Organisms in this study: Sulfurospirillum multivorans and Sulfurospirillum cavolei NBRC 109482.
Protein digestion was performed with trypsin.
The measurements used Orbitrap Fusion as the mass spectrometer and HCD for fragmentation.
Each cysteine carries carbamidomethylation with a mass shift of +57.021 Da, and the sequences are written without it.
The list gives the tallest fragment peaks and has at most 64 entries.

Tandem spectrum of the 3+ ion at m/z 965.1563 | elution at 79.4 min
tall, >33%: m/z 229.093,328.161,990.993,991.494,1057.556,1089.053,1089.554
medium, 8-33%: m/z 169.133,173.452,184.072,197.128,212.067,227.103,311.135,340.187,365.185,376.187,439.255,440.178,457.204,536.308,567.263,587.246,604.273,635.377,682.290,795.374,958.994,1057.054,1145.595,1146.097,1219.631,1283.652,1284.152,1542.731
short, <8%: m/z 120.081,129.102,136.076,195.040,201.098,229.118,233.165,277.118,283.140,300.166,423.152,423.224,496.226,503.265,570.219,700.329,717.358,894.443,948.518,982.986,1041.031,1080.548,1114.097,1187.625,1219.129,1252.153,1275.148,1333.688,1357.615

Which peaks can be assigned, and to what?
{"120.08": "imm F", "129.10": "y1-H2O", "136.08": "imm Y", "169.13": "PV-CO internal", "197.13": "PV internal", "201.10": "a2", "212.07": "b2-NH3", "227.10": "PE internal", "229.09": "b2", "229.12": "VE internal", "277.12": "EF internal", "300.17": "a3", "311.14": "b3-NH3", "328.16": "b3", "340.19": "PEL internal", "365.19": "y3", "376.19": "VEF internal", "423.22": "PVPE internal", "439.26": "VPEL internal", "440.18": "b4-NH3", "457.20": "b4", "496.23": "y4", "503.27": "y5-CH4SO", "536.31": "PVPEL internal", "567.26": "y5", "587.25": "b5-NH3", "604.27": "b5", "635.38": "PVPELV internal", "682.29": "y6", "700.33": "b6-NH3", "717.36": "b6", "795.37": "y7", "894.44": "y8", "958.99": "y18-CH4SO++", "990.99": "y18++", "991.49": "y18++ isotope", "1041.03": "b19-H2O++", "1057.05": "y20-CH4SO++", "1057.56": "y20-CH4SO++ isotope", "1080.55": "y20-NH3++", "1089.05": "y20++", "1089.55": "y20++ isotope", "1145.60": "y21++", "1146.10": "y21++ isotope", "1219.13": "y22++", "1219.63": "y22++ isotope", "1275.15": "y23-NH3++", "1283.65": "y23++", "1284.15": "y23++ isotope", "1357.62": "y12", "1542.73": "y14"}

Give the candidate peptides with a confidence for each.
NNVEFIPVPELVGKDNYAVLDAMM[Oxidation]AK (prob. 0.90); alternatively NNVEFIPVPELVGKDNYAVLDAM[Oxidation]MAK (prob. 0.05)
Too few site-determining ions to place the modification firmly.

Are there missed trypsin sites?
1, located after K14.

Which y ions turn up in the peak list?
y3, y4, y5, y6, y7, y8, y12, y14, y18, y20, y21, y22 and y23.

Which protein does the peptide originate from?
Aldehyde ferredoxin oxidoreductase (aor, A0AA86AMM1, Sulfurospirillum multivorans), residues 125 to 150.